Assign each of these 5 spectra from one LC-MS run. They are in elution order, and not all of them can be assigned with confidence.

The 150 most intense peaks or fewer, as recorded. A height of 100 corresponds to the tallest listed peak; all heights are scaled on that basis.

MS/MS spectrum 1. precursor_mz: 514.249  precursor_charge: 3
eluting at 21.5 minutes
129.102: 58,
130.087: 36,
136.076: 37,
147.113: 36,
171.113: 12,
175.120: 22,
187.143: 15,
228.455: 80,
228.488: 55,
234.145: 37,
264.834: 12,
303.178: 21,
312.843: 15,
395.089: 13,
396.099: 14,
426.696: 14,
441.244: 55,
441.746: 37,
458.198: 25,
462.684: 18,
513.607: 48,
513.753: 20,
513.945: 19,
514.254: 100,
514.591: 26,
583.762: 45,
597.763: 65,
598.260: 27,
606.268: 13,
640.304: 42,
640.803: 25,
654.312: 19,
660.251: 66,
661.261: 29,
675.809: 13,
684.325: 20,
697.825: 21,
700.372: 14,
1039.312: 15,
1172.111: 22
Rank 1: RGEDSDYRSQLSK, probability 85%; something unlisted, probability 15%
Intensity explained: 51%; Residues whose order the peaks leave open: R1-D4, S5-D6, Y7-Q10
Peak assignments: precursor(3+) at 514.25, b_6 at 660.25, b_10(2+) at 597.76, y_1-H2O at 129.10, y_7(2+) at 441.24, immonium Y at 136.08, y_7(2+) 13C at 441.75, y_2 at 234.15, y_1-NH3 at 130.09, y_1 at 147.11, b_10(2+) 13C at 598.26, precursor(3+) 13C at 514.59, b_4 at 458.20, b_12(2+) at 697.83, b_11(2+) at 654.31

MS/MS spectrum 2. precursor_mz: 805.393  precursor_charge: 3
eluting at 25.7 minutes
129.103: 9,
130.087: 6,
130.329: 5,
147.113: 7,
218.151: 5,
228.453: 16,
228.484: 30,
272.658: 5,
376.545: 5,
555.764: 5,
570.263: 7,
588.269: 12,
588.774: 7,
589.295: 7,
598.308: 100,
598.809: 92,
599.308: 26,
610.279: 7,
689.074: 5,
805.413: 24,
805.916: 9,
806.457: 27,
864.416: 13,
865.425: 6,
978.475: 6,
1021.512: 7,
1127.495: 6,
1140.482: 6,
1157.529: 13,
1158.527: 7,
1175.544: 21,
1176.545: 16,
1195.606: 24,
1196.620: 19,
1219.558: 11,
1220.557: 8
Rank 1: unidentified

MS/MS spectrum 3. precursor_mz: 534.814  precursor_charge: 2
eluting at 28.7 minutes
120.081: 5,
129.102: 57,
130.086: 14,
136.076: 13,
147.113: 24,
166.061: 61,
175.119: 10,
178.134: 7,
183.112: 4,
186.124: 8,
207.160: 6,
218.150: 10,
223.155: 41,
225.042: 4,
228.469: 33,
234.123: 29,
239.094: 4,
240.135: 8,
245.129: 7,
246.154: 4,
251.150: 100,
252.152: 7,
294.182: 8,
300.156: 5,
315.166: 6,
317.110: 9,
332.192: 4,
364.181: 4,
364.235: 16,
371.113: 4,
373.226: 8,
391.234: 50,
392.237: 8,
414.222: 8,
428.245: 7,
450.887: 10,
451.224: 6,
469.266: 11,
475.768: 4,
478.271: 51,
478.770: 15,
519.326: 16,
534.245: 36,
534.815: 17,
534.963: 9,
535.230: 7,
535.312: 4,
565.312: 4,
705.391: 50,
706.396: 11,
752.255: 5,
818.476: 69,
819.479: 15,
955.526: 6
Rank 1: IHIGEKPFK, probability 95%
Intensity explained: 65%; Residues whose order the peaks leave open: G4-E5
Peak assignments: b_2 at 251.15, y_7 at 818.48, y_1-H2O at 129.10, y_8(2+) at 478.27, y_3 at 391.23, y_6 at 705.39, a_2 at 223.16, y_1 at 147.11, precursor(2+) at 534.82, b_3 at 364.24, y_4 at 519.33, y_7 13C at 819.48, y_8(2+) 13C at 478.77, y_1-NH3 at 130.09, y_6 13C at 706.40, y_8-H2O(2+) at 469.27, y_3 13C at 392.24, y_2 at 294.18, int. PF at 245.13, b_2 13C at 252.15, y_8 at 955.53, int. GEK at 315.17, immonium F at 120.08, int. IGE at 300.16, precursor(2+) 13C at 535.31

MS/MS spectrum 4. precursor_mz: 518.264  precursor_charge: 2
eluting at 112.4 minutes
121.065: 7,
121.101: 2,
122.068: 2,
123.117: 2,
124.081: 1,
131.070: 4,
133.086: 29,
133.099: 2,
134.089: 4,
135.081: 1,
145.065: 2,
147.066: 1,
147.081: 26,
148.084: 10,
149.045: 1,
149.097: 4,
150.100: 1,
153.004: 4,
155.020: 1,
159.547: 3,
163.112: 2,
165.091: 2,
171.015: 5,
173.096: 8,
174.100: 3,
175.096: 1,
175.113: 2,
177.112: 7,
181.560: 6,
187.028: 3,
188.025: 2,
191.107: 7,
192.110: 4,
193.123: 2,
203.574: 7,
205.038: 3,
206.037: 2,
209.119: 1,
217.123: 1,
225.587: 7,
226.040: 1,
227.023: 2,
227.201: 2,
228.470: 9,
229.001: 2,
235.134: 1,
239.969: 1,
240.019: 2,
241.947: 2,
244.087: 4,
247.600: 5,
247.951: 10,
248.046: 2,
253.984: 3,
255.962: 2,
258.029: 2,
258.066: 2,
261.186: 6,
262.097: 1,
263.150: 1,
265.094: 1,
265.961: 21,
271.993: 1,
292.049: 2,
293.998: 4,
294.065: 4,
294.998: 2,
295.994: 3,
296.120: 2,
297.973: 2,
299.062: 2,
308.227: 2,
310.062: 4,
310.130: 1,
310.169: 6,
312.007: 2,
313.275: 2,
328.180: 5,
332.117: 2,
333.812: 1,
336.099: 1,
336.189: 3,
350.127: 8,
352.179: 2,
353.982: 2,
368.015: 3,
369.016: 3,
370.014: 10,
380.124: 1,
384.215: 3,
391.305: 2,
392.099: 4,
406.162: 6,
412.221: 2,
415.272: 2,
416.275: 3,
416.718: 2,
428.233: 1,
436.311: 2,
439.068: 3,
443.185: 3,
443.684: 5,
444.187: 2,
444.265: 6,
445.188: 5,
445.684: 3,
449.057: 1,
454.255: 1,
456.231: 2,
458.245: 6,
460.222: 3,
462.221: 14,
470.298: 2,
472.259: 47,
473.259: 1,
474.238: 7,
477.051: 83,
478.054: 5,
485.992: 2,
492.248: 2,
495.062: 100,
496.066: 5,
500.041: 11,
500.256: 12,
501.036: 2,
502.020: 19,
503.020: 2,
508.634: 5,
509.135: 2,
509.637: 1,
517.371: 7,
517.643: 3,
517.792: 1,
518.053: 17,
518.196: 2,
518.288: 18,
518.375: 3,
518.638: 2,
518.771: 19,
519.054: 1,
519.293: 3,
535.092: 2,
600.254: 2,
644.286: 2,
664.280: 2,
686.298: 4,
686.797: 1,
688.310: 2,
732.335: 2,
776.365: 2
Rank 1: unknown

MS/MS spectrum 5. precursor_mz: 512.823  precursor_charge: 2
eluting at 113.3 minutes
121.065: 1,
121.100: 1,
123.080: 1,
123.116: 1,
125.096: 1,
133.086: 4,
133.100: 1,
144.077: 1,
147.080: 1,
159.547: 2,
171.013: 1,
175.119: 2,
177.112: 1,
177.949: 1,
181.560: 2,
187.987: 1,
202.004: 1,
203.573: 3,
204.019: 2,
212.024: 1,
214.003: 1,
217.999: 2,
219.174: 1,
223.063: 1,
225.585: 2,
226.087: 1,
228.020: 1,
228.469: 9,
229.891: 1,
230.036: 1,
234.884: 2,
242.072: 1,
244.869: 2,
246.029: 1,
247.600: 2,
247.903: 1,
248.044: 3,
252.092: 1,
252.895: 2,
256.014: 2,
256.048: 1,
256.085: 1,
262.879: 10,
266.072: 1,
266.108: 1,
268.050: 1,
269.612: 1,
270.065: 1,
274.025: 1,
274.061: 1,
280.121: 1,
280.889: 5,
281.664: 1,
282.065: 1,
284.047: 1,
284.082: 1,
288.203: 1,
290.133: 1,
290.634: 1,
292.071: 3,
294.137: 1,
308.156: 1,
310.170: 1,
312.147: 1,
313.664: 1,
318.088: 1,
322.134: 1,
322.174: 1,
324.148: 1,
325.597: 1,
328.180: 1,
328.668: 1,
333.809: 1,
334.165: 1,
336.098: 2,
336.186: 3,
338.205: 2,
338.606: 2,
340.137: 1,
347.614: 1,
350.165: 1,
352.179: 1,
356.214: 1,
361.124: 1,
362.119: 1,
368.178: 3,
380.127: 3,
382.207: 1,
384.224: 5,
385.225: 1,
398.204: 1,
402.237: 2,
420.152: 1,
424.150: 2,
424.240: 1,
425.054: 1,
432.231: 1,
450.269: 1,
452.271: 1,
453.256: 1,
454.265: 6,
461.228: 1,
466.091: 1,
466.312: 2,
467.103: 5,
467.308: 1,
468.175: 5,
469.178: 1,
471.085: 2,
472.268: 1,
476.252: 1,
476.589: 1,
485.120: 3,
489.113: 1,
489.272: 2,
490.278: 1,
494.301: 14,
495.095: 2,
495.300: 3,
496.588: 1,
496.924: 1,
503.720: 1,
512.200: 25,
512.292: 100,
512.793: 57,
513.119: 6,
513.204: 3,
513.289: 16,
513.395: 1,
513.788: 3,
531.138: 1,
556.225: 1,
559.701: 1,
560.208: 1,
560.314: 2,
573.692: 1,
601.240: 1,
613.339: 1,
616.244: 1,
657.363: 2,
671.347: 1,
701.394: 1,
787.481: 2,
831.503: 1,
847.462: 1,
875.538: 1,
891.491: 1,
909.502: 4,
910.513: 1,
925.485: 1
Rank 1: no peptide assigned

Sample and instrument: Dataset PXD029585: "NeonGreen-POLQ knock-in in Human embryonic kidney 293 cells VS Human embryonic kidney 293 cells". Origin (species): Homo sapiens. Sample details: strain: HEK-293T; material: nuclear extract; extract: mNeonGreen-Trap immunoprecipitation. Digestion was done with trypsin. Mass spectrometer: Orbitrap Exploris 480. Fragmentation method: HCD.